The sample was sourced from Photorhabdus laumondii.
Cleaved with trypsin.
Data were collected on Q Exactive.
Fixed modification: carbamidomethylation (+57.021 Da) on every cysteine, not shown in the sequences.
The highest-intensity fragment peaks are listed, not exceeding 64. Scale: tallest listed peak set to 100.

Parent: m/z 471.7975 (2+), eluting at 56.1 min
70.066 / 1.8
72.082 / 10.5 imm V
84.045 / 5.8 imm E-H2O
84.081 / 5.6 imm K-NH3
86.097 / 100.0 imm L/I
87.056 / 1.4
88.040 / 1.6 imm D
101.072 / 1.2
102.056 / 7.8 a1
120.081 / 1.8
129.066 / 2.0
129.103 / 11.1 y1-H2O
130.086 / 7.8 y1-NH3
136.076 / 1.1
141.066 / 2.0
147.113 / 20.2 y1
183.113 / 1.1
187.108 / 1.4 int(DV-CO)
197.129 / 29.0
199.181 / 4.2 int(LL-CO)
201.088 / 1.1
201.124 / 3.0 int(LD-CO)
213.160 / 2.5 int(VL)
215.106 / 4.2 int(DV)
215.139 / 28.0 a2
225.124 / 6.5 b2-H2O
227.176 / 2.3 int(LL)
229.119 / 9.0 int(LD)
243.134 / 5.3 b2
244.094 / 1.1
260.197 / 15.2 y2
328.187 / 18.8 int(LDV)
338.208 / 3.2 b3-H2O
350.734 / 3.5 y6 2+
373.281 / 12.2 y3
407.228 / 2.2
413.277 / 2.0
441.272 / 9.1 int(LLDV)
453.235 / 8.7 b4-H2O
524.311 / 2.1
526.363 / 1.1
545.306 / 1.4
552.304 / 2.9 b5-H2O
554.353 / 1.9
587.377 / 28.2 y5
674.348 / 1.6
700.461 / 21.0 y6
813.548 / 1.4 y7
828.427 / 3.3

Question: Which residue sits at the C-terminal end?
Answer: That is lysine (K).

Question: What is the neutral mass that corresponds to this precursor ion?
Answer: 941.580 Da, from (m/z − 1.00728) × 2.

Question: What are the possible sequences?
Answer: ELLDVLIK (0.99)

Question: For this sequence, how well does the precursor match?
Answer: The computed m/z is 471.7971; the error is therefore +0.8 ppm.